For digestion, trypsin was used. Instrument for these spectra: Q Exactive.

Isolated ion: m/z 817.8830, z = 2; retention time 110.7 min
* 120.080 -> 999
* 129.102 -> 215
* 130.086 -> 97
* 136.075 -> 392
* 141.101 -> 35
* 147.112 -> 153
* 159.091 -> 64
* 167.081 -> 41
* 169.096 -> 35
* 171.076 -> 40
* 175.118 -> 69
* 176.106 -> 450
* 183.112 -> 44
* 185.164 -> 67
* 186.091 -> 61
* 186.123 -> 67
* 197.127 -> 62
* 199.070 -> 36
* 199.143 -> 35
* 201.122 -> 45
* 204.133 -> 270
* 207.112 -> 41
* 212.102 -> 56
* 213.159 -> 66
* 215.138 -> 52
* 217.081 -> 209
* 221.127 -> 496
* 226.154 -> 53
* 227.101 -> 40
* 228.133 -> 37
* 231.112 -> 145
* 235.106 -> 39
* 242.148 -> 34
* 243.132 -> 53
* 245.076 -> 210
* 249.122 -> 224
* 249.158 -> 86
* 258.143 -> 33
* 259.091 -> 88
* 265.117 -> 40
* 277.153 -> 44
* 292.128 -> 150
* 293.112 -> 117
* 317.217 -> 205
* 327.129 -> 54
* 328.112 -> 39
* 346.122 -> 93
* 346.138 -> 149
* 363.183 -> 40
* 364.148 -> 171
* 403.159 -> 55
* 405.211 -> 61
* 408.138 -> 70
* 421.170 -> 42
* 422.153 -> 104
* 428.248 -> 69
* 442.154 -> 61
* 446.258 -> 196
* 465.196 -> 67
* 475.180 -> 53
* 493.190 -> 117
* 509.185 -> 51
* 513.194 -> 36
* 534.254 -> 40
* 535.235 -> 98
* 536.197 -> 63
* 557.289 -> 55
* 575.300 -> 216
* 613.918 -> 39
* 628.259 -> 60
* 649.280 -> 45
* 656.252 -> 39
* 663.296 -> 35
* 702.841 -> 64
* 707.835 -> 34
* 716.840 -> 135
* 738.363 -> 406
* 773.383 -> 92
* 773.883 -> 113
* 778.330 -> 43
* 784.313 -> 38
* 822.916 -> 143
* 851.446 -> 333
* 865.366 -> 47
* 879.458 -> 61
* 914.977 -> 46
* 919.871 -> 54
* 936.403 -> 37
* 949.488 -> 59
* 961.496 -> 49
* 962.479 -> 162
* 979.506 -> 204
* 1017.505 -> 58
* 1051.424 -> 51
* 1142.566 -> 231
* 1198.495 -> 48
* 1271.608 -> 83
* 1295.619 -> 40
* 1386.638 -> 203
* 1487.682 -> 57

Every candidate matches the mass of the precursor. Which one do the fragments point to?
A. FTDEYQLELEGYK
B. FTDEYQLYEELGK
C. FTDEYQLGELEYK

The answer is B, FTDEYQLYEELGK. b and y ions matched: 13 for A, 17 for B and 13 for C.

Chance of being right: 0.99
Explained peaks:
* 120.080 = imm. F
* 221.127 = a(2)
* 738.363 = y(6)
* 136.075 = imm. Y
* 851.446 = y(7)
* 204.133 = y(2)
* 1142.566 = y(9)
* 249.122 = b(2)
* 575.300 = y(5)
* 129.102 = y(1)-H2O
* 245.076 = int(DE)
* 217.081 = int(TD)
* 317.217 = y(3)
* 979.506 = y(8)
* 1386.638 = y(11)
* 446.258 = y(4)
* 364.148 = b(3)
* 962.479 = y(8)-NH3
* 147.112 = y(1)
* 292.128 = int(YQ)
* 346.138 = b(3)-H2O
* 231.112 = b(2)-H2O
* 493.190 = b(4)
* 293.112 = int(EY)
* 422.153 = int(YEE)
* 535.235 = int(LYEE)
* 130.086 = y(1)-NH3
* 346.122 = int(TDE)
* 259.091 = int(EE)
* 249.158 = int(LY-CO)
* 1271.608 = y(10)
* 408.138 = int(DEY)
* 428.248 = y(4)-H2O
* 465.196 = a(4)
* 186.123 = y(2)-H2O
* 536.197 = int(DEYQ)
* 405.211 = int(YQL)
* 628.259 = a(5)
* 1487.682 = y(12)
* 557.289 = y(5)-H2O
* 403.159 = int(EYQ-H2O)
* 243.132 = int(EL)
* 475.180 = b(4)-H2O
* 215.138 = int(EL-CO)
* 509.185 = int(TDEY)
* 961.496 = y(8)-H2O
* 277.153 = int(LY)
* 421.170 = int(EYQ)
* 534.254 = int(EYQL)
* 265.117 = int(EY-CO)
* 328.112 = int(TDE-H2O)
* 656.252 = b(5)
* 784.313 = b(6)
* 199.070 = int(TD-H2O)
* 242.148 = int(QL)